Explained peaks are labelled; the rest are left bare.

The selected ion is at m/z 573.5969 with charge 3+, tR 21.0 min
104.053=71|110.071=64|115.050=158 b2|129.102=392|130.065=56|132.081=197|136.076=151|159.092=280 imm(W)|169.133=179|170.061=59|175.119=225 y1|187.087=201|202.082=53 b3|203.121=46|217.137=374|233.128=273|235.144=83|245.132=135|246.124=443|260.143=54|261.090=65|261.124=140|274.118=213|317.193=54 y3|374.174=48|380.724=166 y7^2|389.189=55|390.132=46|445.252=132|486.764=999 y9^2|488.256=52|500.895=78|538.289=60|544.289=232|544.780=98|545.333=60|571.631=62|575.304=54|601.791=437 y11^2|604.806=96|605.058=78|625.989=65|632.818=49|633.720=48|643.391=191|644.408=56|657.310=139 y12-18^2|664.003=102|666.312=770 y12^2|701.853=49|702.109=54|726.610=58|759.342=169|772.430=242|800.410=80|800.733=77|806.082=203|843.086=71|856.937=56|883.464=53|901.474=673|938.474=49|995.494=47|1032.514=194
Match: GGSWEDDPDSLRSAAR (confidence 99%)
Molecular formula: C70H107N23O28; Error: +1.9 ppm; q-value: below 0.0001; Protein: Sulfatase-modifying factor enzyme-like domain-containing protein (Amuc_0993, B2UQT6); Location: 332-347; Species: Akkermansia muciniphila; Observed mass: 1717.769 Da
Likely interfering peptide: IMEEVVQAAR/2 at m/z 573.30, with b2 245.132, b3 374.174, y4 445.252, y6 643.391, y7 772.430, y8 901.474, y9 1032.514

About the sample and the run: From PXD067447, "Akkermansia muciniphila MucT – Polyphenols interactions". Taxon: Akkermansia muciniphila ATCC BAA-835. Sample details: strain: MucT (ATCC BAA-835); material: cells; medium: basal medium; treatment: vehicle control; time: 12 h. Proteins were subjected to digestion with trypsin. Mass spectrometer: Orbitrap Exploris 480. Fragmentation method: HCD.